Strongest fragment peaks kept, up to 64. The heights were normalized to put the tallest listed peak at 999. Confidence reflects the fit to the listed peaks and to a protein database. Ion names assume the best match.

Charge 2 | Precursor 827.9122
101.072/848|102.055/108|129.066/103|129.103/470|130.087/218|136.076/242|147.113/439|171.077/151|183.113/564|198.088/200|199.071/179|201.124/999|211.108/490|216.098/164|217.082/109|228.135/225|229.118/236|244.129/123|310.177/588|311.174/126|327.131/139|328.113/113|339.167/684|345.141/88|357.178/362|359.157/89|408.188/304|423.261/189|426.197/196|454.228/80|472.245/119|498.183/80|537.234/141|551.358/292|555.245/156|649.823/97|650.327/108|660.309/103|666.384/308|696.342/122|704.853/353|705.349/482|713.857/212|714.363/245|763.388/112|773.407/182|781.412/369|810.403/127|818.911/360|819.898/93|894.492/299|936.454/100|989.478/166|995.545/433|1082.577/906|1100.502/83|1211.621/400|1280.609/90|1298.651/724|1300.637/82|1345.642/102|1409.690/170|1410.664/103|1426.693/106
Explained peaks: 147.113: y1 +K, 310.177: y2 +Y, 423.261: y3 +I, 551.358: y4 +K, 666.384: y5 +D, 781.412: y6 +D, 894.492: y7 +L, 995.545: y8 +T, 1082.577: y9 +S, 1211.621: y10 +E, 1298.651: y11 +S, 649.823: y11++, 1426.693: y12 +Q, 713.857: y12++, 763.388: y13++ +V, 229.118: b2 +EV, 357.178: b3 +Q, 1345.642: b12, 129.103: y1-H2O, 130.087: y1-NH3, 1409.690: y12-NH3, 704.853: y12-H2O++, 705.349: y12-NH3++, 211.108: b2-H2O, 339.167: b3-H2O, 426.197: b4-H2O, 555.245: b5-H2O, 102.055: a1, 201.124: a2, 818.911: p-H2O++, 198.088: internal-QS-H2O, 199.071: internal-SE-H2O, 216.098: internal-QS, 217.082: internal-SE, 228.135: internal-VQ, 244.129: internal-DK, 327.131: internal-QSE-H2O, 345.141: internal-QSE, 359.157: internal-DDK, 472.245: internal-LDDK, 101.072: Imm-Q, 136.076: Imm-Y, 650.327: y11++ iso1, 714.363: y12++ iso1
Candidate: EVQSESTLDDKIYK (prob. 99%)
Chemical formula: C71H115N17O28
Mass error: +0.1 ppm
Matched intensity: 82%
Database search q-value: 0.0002
Source protein: Gametocyte surface protein P230 (PFS230, P68874)
Residues: 1275-1288
Taxon: Plasmodium falciparum
Precursor neutral mass: 1653.810 Da

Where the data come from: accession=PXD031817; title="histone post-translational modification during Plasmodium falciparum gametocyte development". The sample analysed here came from Plasmodium falciparum 3D7. The sample: strain: 3D7; material: gametocytes; extract: acid-extracted histones, in-gel digest. Proteins were digested with trypsin. Analysis was carried out on Q Exactive Plus.